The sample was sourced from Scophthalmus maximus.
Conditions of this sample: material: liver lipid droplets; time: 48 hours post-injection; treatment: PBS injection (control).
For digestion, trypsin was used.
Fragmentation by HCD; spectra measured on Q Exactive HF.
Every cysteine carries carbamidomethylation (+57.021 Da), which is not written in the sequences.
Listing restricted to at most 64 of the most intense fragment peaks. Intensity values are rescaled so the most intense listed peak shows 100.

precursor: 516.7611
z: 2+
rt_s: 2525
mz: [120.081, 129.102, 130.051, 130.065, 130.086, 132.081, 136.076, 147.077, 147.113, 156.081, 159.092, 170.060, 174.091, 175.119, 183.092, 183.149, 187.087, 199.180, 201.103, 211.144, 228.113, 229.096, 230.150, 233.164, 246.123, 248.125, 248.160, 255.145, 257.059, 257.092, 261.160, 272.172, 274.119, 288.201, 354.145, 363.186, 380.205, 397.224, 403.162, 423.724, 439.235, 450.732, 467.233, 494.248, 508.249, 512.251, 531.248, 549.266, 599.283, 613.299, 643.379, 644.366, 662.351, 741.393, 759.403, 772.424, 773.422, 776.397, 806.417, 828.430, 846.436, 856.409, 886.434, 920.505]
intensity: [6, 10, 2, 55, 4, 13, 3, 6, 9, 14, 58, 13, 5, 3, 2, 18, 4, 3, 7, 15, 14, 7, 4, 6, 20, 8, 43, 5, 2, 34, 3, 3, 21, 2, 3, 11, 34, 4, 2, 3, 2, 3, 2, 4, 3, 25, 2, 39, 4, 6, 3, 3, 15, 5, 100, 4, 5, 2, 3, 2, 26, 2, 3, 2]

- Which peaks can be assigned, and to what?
  147.113 y1
248.160 y2
363.186 y3
549.266 y4
662.351 y5
759.403 y6
380.205 y6++
846.436 y7
423.724 y7++
274.119 b2
129.102 y1-H2O
130.086 y1-NH3
230.150 y2-H2O
741.393 y6-H2O
828.430 y7-H2O
246.123 a2
508.249 precursor-NH3++
183.149 internal-PI-CO
211.144 internal-PI
397.224 internal-PIW
403.162 internal-WDT
512.251 internal-PIWD
613.299 internal-PIWDT
159.092 immonium W

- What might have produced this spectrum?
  {"WSPIWDTK": "almost certain"}

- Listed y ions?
  y1, y2, y3, y4, y5, y6 and y7.

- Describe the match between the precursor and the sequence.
  We calculate m/z 516.7611, so the error is 0.0 ppm.